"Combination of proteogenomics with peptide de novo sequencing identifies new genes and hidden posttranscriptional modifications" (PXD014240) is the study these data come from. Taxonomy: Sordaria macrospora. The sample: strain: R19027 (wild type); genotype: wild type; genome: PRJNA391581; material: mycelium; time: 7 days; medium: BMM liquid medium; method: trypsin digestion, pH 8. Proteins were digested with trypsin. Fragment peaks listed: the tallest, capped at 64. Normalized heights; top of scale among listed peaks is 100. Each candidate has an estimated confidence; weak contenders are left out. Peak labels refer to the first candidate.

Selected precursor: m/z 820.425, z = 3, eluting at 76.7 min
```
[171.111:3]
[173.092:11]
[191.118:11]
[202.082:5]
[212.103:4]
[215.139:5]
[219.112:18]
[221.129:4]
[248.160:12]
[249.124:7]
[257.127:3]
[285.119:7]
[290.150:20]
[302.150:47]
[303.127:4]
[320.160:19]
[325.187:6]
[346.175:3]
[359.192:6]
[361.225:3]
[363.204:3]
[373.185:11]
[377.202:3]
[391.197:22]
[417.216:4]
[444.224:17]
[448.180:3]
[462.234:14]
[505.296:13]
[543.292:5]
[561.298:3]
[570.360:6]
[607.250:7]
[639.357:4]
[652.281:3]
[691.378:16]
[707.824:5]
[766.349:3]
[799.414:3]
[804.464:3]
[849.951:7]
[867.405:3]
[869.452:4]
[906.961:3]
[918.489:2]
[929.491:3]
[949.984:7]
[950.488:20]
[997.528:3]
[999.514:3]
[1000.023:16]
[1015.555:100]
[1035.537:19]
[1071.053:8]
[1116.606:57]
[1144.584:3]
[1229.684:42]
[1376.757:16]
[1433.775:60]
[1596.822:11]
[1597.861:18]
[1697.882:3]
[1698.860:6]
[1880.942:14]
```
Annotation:
171.11	int AV
173.09	b2
191.12	int FA-CO
202.08	int SN
212.10	int PN
215.14	int LT
219.11	int FA
221.13	int TF-CO
248.16	y2
249.12	int TF
285.12	int SNT-H2O
290.15	int FAA
302.15	b3-H2O
303.13	int SNT
320.16	b3
325.19	int PNL
359.19	y3-H2O
363.20	a4
373.19	b4-H2O
377.20	y3
391.20	b4
444.22	b5-H2O
462.23	b5
505.30	y4
543.29	b6-H2O
561.30	b6
639.36	int PNLWK
691.38	y5
804.46	y6
949.98	y16++
999.51	y17++
1015.56	y8
1116.61	y9
1229.68	y10
1376.76	y11
1433.78	y12
1596.82	y13
1697.88	y14
1880.94	y16-H2O
Peptide candidates:
1. ATFAAVSNTYGFLTPNLWKETK - 99%
Mods: none
Chemical formula: C115H171N27O33
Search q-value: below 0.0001
Protein match: Small ribosomal subunit protein uS5 (SMACR_07419, A0A8S8ZMB3)
Location: 223-244
Species: Sordaria macrospora
Neutral mass: 2458.253 Da
Residues the ladder does not order: A1-T2, S7-N8, P15-N16, T21-K22